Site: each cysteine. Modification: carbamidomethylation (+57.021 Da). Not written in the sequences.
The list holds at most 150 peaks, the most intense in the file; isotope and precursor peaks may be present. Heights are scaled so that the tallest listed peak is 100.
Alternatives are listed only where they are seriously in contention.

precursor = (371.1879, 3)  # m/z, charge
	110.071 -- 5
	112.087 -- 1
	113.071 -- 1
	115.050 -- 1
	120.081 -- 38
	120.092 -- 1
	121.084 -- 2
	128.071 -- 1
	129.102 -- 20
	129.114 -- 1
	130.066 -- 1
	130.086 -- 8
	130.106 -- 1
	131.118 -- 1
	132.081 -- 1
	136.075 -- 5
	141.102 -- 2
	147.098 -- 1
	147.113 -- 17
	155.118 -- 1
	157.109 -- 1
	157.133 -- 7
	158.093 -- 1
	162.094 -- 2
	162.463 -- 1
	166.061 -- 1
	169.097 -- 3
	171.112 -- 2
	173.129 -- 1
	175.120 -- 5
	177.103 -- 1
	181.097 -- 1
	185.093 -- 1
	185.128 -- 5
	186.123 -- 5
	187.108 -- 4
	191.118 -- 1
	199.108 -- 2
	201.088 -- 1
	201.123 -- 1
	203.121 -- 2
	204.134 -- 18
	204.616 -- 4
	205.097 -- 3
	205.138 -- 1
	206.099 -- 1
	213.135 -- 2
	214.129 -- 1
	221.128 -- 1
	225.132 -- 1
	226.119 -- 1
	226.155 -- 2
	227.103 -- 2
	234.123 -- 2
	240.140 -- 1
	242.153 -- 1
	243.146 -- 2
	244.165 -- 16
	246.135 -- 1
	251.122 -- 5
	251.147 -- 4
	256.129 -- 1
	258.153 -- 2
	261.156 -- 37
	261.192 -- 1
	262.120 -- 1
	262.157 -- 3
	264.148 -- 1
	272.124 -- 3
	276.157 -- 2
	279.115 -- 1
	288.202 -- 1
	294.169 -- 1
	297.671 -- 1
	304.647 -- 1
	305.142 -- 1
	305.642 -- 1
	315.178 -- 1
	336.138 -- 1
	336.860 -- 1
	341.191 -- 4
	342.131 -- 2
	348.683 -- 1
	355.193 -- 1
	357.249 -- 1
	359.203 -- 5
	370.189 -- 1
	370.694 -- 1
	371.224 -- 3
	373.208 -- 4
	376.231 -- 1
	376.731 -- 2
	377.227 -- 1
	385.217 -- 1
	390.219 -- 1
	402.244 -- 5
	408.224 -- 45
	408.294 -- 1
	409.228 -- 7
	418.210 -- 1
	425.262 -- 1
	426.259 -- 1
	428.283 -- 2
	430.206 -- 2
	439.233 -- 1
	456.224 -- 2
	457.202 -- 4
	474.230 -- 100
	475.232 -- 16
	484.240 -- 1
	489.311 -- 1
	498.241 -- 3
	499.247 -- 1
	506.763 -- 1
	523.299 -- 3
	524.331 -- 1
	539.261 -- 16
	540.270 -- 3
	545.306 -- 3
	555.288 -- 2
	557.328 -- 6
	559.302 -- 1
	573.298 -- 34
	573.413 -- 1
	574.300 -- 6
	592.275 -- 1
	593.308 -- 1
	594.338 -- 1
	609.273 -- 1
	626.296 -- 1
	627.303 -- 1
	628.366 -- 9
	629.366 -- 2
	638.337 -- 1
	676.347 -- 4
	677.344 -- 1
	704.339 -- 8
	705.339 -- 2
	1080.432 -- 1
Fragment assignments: 474.230 b4, 408.224 y4, 120.081 immonium F, 261.156 y3, 573.298 b5, 129.102 y1-H2O, 204.134 y2, 147.113 y1, 539.261 y5, 475.232 b4 M+1, 130.086 y1-NH3, 704.339 b6, 409.228 y4 M+1, 574.300 b5 M+1, 359.203 b3, 186.123 y2-H2O, 251.122 int. MF-CO, 676.347 a6, 187.108 y2-NH3, 457.202 b4-NH3, 204.616 y4^2, 341.191 b3-H2O, 262.157 y3 M+1, 545.306 a5, 205.097 int. FG, 705.339 b6 M+1, 258.153 b2, 243.146 y3-H2O, 555.288 b5-H2O, 121.084 immonium F M+1, 456.224 b4-H2O, 638.337 y6, 279.115 int. MF, 112.087 immonium R-NH3, 129.114 a1, 262.120 int. FGG, 205.138 y2 M+1, 177.103 int. FG-CO, 115.050 int. GG, 336.138 int. MFG
Sequence: RTTDVMFGGK (fairly confident, 90%)
Mods: none
Formula: C47H78N14O15S
Monoisotopic mass: 1110.5492 Da
Precursor mass error: -6.6 ppm
Intensity explained: 71%
Cleavages seen: 8 of 9
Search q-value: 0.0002
Protein: S-adenosylhomocysteine hydrolase-like protein 1 (AHCYL1, O43865)
Location: 303-312
Observed mass: 1110.542 Da
Order not fixed by the main ion series: R1-T2

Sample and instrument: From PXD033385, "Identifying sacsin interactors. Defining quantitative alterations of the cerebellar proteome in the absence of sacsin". Species listed for the study: Homo sapiens and Mus musculus. Experimental condition: strain: C57BL/6; material: cerebellum; genotype: wild type; extract: whole tissue lysate (8 M urea); method: Orbitrap Exploris 480. Proteins were digested with trypsin. Peptides were fragmented with HCD.